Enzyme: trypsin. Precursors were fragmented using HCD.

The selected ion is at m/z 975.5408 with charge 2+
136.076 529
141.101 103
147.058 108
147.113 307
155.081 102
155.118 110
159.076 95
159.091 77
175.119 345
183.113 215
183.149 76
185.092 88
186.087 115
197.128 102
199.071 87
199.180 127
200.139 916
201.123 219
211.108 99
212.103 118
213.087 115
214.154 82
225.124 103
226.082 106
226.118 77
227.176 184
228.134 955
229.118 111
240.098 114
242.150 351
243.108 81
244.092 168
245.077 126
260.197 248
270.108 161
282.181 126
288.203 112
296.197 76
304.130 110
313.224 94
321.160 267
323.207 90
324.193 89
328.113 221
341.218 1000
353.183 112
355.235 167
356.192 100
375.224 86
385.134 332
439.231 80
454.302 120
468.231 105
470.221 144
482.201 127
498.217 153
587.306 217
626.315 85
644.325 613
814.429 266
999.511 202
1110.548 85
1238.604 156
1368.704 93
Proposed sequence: NLLLQIQQGQGIGPDDIK
P(correct): 0.99
PTMs: none; Molecular formula: C85H144N24O28; Calculated mass: 1949.0582 Da; Precursor error: +4.5 ppm; Bond coverage: 11 of 17; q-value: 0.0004; Observed mass: 1949.067 Da; Order not fixed by the main ion series: N1-L2, I6-Q8, G9-Q10, G11-I12, P14-D15
Ion assignments: y1 (147.11), int. GP (155.08), int. PD-CO (185.09), int. QG (186.09), int. LL-CO (199.18), a2 (200.14), int. DI-CO (201.12), b2-NH3 (211.11), int. PD (213.09), int. LQ-CO (214.15), int. LL (227.18), b2 (228.13), int. DI (229.12), int. LQ (242.15), int. GQG (243.11), y2 (260.20), int. GPD (270.11), a3 (313.22), b3-H2O (323.21), b3-NH3 (324.19), int. PDD (328.11), b3 (341.22), int. LLQ (355.24), int. GQGI (356.19), y3 (375.22), int. GPDD (385.13), b4 (454.30), y5 (587.31), y6-H2O (626.32), y6 (644.33), y8 (814.43), y10 (999.51), y11-NH3 (1110.55), y12-NH3 (1238.60), y13 (1368.70)